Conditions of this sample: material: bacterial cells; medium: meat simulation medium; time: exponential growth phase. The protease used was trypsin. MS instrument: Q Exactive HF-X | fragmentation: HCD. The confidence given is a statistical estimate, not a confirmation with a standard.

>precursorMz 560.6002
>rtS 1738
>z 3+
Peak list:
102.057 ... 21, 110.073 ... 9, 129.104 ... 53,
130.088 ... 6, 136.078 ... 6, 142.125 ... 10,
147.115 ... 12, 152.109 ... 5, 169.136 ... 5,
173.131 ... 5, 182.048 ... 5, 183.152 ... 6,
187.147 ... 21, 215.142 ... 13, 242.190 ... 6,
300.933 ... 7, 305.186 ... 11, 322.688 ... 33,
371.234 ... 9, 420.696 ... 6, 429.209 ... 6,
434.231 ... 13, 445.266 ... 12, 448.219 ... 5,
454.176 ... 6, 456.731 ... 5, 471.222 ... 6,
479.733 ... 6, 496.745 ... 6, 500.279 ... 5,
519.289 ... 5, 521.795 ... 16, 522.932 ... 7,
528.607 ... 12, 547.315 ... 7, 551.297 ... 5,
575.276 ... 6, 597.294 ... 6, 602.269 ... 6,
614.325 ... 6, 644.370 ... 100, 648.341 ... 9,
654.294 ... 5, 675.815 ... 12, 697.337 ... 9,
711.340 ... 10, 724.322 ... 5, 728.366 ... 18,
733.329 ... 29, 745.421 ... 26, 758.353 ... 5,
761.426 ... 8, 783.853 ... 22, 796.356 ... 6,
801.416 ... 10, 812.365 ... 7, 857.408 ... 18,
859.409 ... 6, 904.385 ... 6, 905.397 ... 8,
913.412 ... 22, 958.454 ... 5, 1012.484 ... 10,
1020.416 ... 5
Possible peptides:
1) LTDGGSHVTDYSNASR - 99%
Mods: none | Molecular formula: C68H106N22O28 | Share of listed intensity explained: 23% | Bond coverage: 8 of 15 | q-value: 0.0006 | From protein: Glycerol kinase (glpK, A0AAW9JWY8) | Location: 174-189 | Protein's organism: Carnobacterium maltaromaticum | Neutral mass: 1678.779 Da
Interpreted peaks: imm(H) (110.073), imm(Y) (136.078), a2 (187.147), b2 (215.142), y10²⁺ (575.276), y13²⁺ (675.815), y6 (697.337), y14-H2O²⁺ (724.322), y14²⁺ (733.329), y15²⁺ (783.853), y7 (812.365), y8 (913.412), y9 (1012.484)